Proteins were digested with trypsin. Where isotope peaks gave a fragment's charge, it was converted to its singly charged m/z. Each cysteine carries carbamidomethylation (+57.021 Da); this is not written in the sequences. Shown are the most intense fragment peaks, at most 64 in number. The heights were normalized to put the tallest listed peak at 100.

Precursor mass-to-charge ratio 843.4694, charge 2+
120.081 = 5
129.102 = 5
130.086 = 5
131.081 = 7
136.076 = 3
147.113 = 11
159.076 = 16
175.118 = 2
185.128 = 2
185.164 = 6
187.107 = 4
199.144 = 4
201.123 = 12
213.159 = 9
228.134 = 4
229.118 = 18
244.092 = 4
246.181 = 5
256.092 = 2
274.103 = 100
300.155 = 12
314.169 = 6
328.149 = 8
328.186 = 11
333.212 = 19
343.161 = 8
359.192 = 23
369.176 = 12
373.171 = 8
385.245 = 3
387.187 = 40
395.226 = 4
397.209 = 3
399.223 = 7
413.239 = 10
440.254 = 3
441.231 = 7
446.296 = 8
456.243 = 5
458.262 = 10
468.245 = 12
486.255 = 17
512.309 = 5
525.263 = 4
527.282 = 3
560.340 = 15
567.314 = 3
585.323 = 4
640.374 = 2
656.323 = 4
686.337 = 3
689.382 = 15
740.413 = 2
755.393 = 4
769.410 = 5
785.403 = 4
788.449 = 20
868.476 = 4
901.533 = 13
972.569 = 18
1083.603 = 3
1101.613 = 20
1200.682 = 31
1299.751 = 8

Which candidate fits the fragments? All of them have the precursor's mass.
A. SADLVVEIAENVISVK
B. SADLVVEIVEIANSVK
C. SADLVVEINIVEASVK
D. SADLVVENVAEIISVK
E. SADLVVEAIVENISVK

Final answer: E, SADLVVEAIVENISVK. Series b and y, matched ions: 14 for A, 12 for B, 12 for C, 13 for D and 18 for E.

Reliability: 99%
Identified fragments: y1 +K (147.113) | y2 +V (246.181) | y3 +S (333.212) | y4 +I (446.296) | y5 +N (560.340) | y6 +E (689.382) | y7 +V (788.449) | y8 +I (901.533) | y9 +A (972.569) | y10 +E (1101.613) | y11 +V (1200.682) | y12 +V (1299.751) | b2 +SA (159.076) | b3 +D (274.103) | b4 +L (387.187) | b5 +V (486.255) | b6 +V (585.323) | b8 +EA (785.403) | y1-H2O (129.102) | y1-NH3 (130.086) | y10-H2O (1083.603) | b3-H2O (256.092) | b4-H2O (369.176) | b5-H2O (468.245) | b6-H2O (567.314) | a2 (131.081) | a4 (359.192) | a5 (458.262) | internal-AI (185.128) | internal-LV-CO (185.164) | internal-SV (187.107) | internal-VV (199.144) | internal-IS (201.123) | internal-LV (213.159) | internal-NI (228.134) | internal-DL (229.118) | internal-EN (244.092) | internal-ADL (300.155) | internal-EAI (314.169) | internal-DLV (328.186) | internal-VEN (343.161) | internal-ADLV (399.223) | internal-VEAI (413.239) | internal-IVEN (456.243)